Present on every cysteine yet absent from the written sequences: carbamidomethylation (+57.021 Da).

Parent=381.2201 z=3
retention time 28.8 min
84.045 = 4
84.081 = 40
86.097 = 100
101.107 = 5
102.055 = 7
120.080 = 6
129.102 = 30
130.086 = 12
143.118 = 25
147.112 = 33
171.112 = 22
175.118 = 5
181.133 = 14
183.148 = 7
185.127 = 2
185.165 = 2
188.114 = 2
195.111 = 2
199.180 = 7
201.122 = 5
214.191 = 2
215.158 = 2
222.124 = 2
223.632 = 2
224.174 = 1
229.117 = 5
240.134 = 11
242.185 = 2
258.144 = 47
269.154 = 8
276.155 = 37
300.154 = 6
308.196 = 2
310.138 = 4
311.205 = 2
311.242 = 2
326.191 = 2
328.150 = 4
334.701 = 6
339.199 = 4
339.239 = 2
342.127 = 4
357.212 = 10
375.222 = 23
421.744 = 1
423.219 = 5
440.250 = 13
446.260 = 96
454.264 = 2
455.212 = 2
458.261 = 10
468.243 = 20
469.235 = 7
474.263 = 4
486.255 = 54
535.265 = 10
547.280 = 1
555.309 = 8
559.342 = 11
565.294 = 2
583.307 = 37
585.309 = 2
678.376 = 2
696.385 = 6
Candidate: KIDEPIAVEK (0.99)
Modifications: none | Precursor mass error: -0.5 ppm | Cleavages seen: 8 of 9 | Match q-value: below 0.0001
Fragment annotation: 147.112 [y1]; 276.155 [y2]; 375.222 [y3]; 188.114 [y3^2]; 446.260 [y4]; 223.632 [y4^2]; 559.342 [y5]; 242.185 [b2]; 357.212 [b3]; 486.255 [b4]; 583.307 [b5]; 696.385 [b6]; 129.102 [y1-H2O]; 130.086 [y1-NH3]; 258.144 [y2-H2O]; 224.174 [b2-H2O]; 339.199 [b3-H2O]; 468.243 [b4-H2O]; 565.294 [b5-H2O]; 678.376 [b6-H2O]; 101.107 [a1]; 214.191 [a2]; 458.261 [a4]; 555.309 [a5]; 143.118 [internal AV-CO]; 171.112 [internal AV]; 185.127 [internal IA]; 201.122 [internal ID-CO]; 229.117 [internal ID]; 300.154 [internal AVE]; 342.127 [internal DEP]; 455.212 [internal IDEP]; 84.045 [immonium E-H2O]; 84.081 [immonium K-NH3]; 86.097 [immonium L/I]; 102.055 [immonium E]

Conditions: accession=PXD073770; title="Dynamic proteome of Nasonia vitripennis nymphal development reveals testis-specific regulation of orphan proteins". The sample material stems from Nasonia vitripennis. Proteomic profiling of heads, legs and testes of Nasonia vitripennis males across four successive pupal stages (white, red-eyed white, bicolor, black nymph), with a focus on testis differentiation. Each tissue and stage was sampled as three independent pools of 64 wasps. Enzyme: trypsin. Instrument of acquisition: Q Exactive HF.